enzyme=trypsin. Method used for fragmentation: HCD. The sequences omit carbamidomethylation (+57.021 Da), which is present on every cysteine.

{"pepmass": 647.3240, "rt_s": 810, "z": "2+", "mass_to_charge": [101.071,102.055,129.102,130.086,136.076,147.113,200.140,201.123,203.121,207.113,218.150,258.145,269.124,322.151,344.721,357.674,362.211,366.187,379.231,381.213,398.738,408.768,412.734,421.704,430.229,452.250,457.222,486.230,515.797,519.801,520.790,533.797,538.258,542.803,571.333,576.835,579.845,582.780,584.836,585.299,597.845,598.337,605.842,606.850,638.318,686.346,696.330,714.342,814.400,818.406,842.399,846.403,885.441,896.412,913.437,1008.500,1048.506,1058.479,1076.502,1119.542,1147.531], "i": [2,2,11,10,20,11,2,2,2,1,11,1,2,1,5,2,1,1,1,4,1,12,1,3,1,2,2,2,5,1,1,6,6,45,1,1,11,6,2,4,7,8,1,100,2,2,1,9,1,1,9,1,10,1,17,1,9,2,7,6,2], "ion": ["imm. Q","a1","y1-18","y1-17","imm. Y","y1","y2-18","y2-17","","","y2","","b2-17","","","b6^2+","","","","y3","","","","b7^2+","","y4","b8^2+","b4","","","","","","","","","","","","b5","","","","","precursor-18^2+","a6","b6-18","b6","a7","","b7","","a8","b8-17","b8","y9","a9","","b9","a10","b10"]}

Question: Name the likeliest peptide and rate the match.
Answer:
* ERAEVEQAYAK (confidence 99%)

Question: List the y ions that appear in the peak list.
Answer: y1, y2, y3, y4 and y9.

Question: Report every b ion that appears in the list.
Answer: b4, b5, b6, b7, b8, b9 and b10.

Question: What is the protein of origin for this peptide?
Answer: Cdc42-interacting protein 4 (Trip10, Q8CJ53), residues 34 to 44.